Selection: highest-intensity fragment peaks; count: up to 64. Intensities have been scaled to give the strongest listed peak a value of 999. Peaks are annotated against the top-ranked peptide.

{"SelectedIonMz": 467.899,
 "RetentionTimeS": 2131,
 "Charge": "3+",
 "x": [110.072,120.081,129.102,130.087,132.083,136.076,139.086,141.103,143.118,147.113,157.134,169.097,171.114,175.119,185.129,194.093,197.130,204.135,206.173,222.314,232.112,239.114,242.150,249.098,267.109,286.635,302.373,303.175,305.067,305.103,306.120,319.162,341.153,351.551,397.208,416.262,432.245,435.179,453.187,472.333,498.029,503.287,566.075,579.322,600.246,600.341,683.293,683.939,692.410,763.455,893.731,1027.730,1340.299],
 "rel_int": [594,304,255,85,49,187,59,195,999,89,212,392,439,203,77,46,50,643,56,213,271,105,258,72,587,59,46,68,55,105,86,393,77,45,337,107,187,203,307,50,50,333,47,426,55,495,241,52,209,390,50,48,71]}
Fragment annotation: immonium H = 110.072 | immonium F = 120.081 | y1-18 = 129.102 | y1-17 = 130.087 | internal PA-28 = 141.103 | y1 = 147.113 | internal AI-28 = 157.134 | internal PA = 169.097 | internal AI = 185.129 | y2 = 204.135 | a2 = 239.114 | b2-18 = 249.098 | b2 = 267.109 | y3 = 319.162 | internal PAID = 397.208 | y4 = 432.245 | b3-18 = 435.179 | b3 = 453.187 | y5 = 503.287 | b4 = 600.246 | y6 = 600.341 | b5-18 = 683.293
Suggested sequence: HEWFTTPAIDGK
Match confidence: 99%
Alternative assignments: none found
Modified residues: none
Elemental formula: C65H92N16O19
Matched intensity: 56%
Cleavages seen: 9 of 11
Order not shown by the fragments: H1-E2
Probable co-eluting peptide: GIALYLQR [z=2] - b2 = 171.114 | y1 = 175.119 | b3 = 242.150 | y3 = 416.262 | y4 = 579.322 | y5 = 692.410

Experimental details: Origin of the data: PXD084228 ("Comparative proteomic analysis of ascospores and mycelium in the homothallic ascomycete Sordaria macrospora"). Sample organism: Sordaria macrospora. Experimental condition: genotype: wild type; medium: SWG medium. Protein digestion was performed with trypsin. Recorded with HCD fragmentation (instrument: Q Exactive HF).